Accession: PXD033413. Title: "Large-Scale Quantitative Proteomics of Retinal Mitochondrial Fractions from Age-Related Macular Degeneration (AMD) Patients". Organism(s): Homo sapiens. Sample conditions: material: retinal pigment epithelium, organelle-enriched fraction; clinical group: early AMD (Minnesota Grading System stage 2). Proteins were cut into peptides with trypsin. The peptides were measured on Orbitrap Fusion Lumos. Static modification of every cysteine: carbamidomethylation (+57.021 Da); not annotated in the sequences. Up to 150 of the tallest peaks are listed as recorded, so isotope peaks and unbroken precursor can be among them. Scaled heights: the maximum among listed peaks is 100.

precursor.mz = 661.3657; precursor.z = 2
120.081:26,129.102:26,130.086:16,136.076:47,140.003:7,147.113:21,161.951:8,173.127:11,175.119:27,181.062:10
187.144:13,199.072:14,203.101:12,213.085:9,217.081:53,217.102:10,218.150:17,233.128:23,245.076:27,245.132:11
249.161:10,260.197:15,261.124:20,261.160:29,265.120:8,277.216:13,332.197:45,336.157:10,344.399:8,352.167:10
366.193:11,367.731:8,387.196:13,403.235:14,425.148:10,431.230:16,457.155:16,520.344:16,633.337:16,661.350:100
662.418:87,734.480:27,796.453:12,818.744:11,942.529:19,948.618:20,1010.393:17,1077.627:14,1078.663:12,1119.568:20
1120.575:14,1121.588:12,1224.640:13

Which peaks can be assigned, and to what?
217.081 a2
245.076 b2
734.480 y6
120.081 immonium F
129.102 y1-H2O
147.113 y1
948.618 y8
520.344 y4
130.086 y1-NH3
457.155 b4-H2O
260.197 y2

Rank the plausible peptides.
DEETLTLFLIK
Estimated confidence: 0.99
Could also be: nothing close